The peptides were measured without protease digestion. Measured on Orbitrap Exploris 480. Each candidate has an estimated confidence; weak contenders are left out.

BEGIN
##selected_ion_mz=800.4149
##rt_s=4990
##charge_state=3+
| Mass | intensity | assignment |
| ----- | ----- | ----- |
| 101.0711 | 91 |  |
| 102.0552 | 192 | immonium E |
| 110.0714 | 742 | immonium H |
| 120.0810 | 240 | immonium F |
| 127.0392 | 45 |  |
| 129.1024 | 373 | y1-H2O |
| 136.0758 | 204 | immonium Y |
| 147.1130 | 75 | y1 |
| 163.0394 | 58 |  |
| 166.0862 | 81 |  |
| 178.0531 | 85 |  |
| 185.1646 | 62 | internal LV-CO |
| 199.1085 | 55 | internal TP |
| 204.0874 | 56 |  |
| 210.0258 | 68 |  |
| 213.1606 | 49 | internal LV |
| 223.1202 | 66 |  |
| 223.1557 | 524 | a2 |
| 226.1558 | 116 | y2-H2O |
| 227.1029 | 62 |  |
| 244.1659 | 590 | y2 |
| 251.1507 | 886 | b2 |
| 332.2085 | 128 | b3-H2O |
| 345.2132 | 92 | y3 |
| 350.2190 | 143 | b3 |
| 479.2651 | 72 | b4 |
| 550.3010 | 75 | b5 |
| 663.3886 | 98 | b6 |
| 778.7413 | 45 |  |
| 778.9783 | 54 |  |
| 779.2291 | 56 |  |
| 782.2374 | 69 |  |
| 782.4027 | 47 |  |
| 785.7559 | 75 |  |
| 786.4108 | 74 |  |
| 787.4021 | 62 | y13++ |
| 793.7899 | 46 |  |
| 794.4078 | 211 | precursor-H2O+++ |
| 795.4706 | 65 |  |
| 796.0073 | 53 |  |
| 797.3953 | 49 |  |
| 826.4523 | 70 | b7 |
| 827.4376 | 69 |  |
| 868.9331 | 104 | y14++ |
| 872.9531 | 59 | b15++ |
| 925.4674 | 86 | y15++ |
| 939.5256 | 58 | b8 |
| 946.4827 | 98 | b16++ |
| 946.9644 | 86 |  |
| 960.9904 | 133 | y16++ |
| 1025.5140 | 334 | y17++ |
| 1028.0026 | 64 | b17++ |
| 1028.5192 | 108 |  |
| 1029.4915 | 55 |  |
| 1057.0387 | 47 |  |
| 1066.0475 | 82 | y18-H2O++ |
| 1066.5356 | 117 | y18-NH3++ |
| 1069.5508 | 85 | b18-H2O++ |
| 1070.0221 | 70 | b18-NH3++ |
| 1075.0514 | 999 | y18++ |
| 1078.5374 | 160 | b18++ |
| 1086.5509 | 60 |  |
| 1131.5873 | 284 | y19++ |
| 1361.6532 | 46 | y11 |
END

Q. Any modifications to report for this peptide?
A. The answer is yes: carbamidomethylation on C10.

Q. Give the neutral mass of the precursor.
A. With 1.00728 as the proton mass, (m/z − 1.00728) × 3 = 2398.223 Da.

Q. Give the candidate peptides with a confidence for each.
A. HLVEALYLVC(+57.02)GERGFFYTPK (confident)